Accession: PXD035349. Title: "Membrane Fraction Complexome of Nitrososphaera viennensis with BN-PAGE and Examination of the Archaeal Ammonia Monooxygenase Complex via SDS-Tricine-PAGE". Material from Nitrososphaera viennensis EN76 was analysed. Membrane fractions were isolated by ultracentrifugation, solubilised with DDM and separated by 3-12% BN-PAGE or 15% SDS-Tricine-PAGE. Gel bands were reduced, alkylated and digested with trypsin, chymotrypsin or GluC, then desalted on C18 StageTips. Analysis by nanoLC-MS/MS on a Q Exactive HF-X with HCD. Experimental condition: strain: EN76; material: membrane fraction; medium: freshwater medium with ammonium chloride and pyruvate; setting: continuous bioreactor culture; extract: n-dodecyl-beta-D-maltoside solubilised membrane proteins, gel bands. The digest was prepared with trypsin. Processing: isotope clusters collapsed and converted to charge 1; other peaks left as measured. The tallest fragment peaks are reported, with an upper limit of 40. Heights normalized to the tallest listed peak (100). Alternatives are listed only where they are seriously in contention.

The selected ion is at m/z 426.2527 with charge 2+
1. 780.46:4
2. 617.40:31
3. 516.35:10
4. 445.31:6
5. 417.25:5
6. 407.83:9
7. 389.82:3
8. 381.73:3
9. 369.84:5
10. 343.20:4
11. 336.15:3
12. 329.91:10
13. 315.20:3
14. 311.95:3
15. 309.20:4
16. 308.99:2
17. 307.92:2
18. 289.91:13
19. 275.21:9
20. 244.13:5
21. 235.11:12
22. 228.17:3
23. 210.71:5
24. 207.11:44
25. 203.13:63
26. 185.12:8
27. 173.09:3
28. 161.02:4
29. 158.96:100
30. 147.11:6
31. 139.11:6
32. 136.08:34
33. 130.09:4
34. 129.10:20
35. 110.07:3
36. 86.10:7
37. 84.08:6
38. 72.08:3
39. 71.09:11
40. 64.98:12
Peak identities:
147.11 y1 +K
275.21 y2 +K
445.31 y4 +AV
516.35 y5 +A
617.40 y6 +T
309.20 y6²⁺
780.46 y7 +Y
235.11 b2 +AY
336.15 b3 +T
129.10 y1-H2O
130.09 y1-NH3
381.73 y7-H2O²⁺
207.11 a2
417.25 parent-H2O²⁺
244.13 int. TAA
343.20 int. TAAV
72.08 immonium V
84.08 immonium K-NH3
136.08 immonium Y
Peptide call: AYTAAVKK
Confidence in the match: 99%
PTMs: none | Monoisotopic mass: 850.4913 Da | Precursor error: -0.5 ppm | Matched intensity: 43% | Cleavages seen: 6 of 7 | Protein: Putative membrane protein (NVIE_013870, A0A060HPZ7) | Residues: 75-82 | Organism: Nitrososphaera viennensis | Neutral mass: 850.491 Da | Residues whose order the peaks leave open: A5-V6